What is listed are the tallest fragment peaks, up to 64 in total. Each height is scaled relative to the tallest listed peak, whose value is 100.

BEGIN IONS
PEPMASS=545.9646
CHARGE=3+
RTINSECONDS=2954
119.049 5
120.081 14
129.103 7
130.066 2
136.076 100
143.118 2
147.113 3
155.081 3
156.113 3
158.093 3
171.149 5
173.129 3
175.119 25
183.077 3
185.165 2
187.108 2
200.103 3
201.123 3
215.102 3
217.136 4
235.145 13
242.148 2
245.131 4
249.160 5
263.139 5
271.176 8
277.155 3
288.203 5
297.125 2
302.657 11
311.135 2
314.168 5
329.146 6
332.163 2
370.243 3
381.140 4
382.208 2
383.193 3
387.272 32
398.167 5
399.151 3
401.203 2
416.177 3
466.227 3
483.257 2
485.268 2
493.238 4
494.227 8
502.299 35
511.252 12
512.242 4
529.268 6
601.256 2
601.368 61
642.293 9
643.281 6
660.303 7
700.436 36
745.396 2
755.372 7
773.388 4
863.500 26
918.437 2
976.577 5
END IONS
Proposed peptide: QAESIMLYVVDVIR
Match confidence: near certain, 99%
Modifications: none
Molecular formula: C73H122N18O22S
Mass error: +1.1 ppm
Species: Echinococcus multilocularis
Neutral mass: 1634.872 Da
Stretches of unproven order: Q1-A2
Interpreted peaks:
136.076: imm Y
158.093: y(1)-NH3
173.129: int SI-CO
175.119: y(1)
183.077: b(2)-NH3
187.108: int VD-CO
200.103: b(2)
201.123: int SI
215.102: int VD
217.136: int IM-CO
235.145: int YV-CO
245.131: int IM
249.160: int LY-CO
263.139: int YV
271.176: y(2)-NH3
277.155: int LY
288.203: y(2)
311.135: b(3)-H2O
329.146: b(3)
332.163: int SIM
370.243: y(3)-NH3
387.272: y(3)
398.167: b(4)-H2O
399.151: b(4)-NH3
401.203: int AESI
416.177: b(4)
485.268: y(4)-NH3
502.299: y(4)
511.252: b(5)-H2O
529.268: b(5)
601.368: y(5)
642.293: b(6)-H2O
643.281: b(6)-NH3
660.303: b(6)
700.436: y(6)
745.396: a(7)
755.372: b(7)-H2O
773.388: b(7)
863.500: y(7)
918.437: b(8)-H2O
976.577: y(8)

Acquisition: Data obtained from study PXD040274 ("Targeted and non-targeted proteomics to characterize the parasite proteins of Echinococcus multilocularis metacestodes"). The origin of the sample is Echinococcus multilocularis. Conditions of this sample: material: metacestode vesicle tissue; method: nanoLC C18, Q Exactive, data-dependent label-free. Peptides were produced with trypsin as the protease. Note that fragmentation was by HCD.